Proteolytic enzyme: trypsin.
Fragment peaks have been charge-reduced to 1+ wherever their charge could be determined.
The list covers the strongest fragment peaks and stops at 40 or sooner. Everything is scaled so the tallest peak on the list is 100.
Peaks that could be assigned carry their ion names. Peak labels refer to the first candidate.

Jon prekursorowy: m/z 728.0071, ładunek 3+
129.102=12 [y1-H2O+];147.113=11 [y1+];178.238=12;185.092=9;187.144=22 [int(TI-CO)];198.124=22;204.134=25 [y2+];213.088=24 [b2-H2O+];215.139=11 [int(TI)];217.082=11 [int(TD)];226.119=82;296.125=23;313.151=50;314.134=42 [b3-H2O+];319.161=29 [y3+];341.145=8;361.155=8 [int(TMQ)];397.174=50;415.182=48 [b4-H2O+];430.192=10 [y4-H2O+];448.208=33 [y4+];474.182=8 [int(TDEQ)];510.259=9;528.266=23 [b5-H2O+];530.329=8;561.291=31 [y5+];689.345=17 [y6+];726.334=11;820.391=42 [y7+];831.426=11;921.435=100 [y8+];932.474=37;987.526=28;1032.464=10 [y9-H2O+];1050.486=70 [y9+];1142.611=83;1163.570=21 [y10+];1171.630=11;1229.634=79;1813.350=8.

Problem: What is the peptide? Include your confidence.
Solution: (+42.01)-STTTITDEQLETMQIEDGK 0.99

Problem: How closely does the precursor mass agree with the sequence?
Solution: m/z (calc) = 728.0071; error = 0.0 ppm.

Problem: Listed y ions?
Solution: y1, y2, y3, y4, y5, y6, y7, y8, y9 and y10.

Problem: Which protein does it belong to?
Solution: N-alpha-acetyltransferase 38-B, NatC auxiliary subunit (LOC113495627, A0A7E5VPJ2, Trichoplusia ni), residues 2 to 20.

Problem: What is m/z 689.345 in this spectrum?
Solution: The peak at m/z 689.345 is y6+: the last 6 residues (QIEDGK), charge 1+.